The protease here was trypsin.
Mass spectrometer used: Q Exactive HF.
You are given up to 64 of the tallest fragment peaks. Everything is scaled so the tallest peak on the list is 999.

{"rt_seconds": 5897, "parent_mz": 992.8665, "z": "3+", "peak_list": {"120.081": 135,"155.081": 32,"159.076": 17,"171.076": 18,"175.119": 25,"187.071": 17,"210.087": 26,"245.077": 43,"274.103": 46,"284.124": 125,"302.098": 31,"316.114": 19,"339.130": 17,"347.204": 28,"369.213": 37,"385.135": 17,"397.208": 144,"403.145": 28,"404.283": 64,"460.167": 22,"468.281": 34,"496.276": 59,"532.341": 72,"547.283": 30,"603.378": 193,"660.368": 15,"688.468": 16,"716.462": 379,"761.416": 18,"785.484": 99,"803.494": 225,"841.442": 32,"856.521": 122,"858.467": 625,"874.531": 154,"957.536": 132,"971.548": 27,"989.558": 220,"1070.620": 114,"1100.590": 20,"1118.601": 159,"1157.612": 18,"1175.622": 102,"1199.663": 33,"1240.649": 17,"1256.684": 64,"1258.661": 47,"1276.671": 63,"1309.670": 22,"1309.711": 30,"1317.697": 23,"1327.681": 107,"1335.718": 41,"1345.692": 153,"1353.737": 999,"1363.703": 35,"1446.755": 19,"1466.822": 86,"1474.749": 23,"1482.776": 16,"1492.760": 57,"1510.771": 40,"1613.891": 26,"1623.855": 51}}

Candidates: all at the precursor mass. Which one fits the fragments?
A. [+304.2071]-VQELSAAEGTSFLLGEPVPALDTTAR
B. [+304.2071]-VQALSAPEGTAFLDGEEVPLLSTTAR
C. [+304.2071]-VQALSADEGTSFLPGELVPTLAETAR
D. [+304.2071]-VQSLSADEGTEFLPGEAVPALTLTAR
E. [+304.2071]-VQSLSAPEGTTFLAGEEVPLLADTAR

Choose C, [+304.2071]-VQALSADEGTSFLPGELVPTLAETAR. Matched b and y ions stand at 4 for A, 8 for B, 26 for C, 4 for D and 4 for E.

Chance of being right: 0.99
Explained peaks: [(120.081, "Imm-F"), (155.081, "internal PG"), (159.076, "internal SA"), (175.119, "y_1"), (187.071, "internal AD"), (245.077, "internal DE"), (274.103, "internal SAD"), (284.124, "internal PGE"), (302.098, "internal DEG"), (316.114, "internal ADE"), (347.204, "y_3"), (397.208, "internal LPGE"), (403.145, "internal SADE"), (404.283, "b_1"), (496.276, "internal PGELV"), (532.341, "b_2"), (547.283, "y_5"), (603.378, "b_3"), (660.368, "y_6"), (688.468, "a_4"), (716.462, "b_4"), (761.416, "y_7"), (785.484, "b_5-H2O"), (803.494, "b_5"), (841.442, "y_8-NH3"), (856.521, "b_6-H2O"), (858.467, "y_8"), (874.531, "b_6"), (957.536, "y_9"), (971.548, "b_7-H2O"), (989.558, "b_7"), (1070.620, "y_10"), (1100.590, "b_8-H2O"), (1118.601, "b_8"), (1157.612, "b_9-H2O"), (1175.622, "b_9"), (1199.663, "y_11"), (1256.684, "y_12"), (1258.661, "b_10-H2O"), (1276.671, "b_10"), (1335.718, "y_13-H2O"), (1345.692, "b_11-H2O"), (1353.737, "y_13"), (1363.703, "b_11"), (1466.822, "y_14"), (1482.776, "a_12"), (1492.760, "b_12-H2O"), (1510.771, "b_12"), (1613.891, "y_15"), (1623.855, "b_13")]